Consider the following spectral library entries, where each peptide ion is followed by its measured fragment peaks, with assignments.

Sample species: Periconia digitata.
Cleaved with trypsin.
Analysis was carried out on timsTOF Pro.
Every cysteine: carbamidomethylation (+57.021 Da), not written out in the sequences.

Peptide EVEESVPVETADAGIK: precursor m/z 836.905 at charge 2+
229.113  149 b2
298.134  151
329.115  118
347.123  281
358.048  168
389.138  140
397.202  332
407.194  148
409.171  117
413.211  184
461.203  270
473.224  182
487.194  166 b4
498.253  240 internal PVETA
503.273  314 y5
526.240  706
530.168  224
539.218  124
545.181  123
549.299  218
568.259  102
574.234  1034 b5
616.273  269
627.303  589
637.270  587
645.307  414 a6
647.308  223
650.246  137
655.290  2849 b6-H2O
655.422  104
659.216  418
673.298  1545 b6
675.362  590 y7
678.252  101
703.295  134
722.860  199 y14^2+
724.409  169
724.859  244
777.297  207
784.369  221
804.399  455 y8
809.393  248
826.430  131
828.392  303 prec-NH3^2+
829.080  114
903.465  170 y9
904.488  409
910.445  117
981.579  194
984.542  104
998.461  331 b9
1000.525  9999 y10
1000.806  247
1001.165  110
1010.511  136
1099.606  598 y11
1111.582  164
1129.552  424
1186.623  451 y12
1195.512  253
1250.427  115
1316.665  290
1444.798  158
1445.745  289
1674.097  354
Match confidence: 99%